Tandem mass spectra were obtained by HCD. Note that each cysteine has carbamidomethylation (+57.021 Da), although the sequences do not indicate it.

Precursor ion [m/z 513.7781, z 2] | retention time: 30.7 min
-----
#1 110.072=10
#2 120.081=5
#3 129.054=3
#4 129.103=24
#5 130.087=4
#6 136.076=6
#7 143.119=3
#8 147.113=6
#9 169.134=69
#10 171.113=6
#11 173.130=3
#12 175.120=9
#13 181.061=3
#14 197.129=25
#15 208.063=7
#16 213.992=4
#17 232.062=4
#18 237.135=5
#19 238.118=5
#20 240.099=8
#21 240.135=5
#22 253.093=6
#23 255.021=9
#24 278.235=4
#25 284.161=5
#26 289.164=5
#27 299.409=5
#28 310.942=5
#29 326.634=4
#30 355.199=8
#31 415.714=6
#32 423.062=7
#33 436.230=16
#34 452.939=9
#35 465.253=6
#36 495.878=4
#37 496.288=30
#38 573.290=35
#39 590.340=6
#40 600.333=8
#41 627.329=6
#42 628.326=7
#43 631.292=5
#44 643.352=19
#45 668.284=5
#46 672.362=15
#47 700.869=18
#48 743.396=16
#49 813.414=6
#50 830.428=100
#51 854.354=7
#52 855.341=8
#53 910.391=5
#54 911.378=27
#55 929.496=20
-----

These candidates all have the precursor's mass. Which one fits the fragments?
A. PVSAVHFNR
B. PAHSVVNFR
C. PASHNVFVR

A - PVSAVHFNR.

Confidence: very high, 99%
Peak identities: 110.072 imm. H; 120.081 imm. F; 143.119 internal AV-CO; 169.134 a2+; 171.113 internal AV; 175.120 y1+; 197.129 b2+; 237.135 internal VH; 284.161 b3+; 289.164 y2+; 355.199 b4+; 415.714 y7++; 436.230 y3+; 465.253 y8++; 573.290 y4+; 672.362 y5+; 743.396 y6+; 830.428 y7+; 929.496 y8+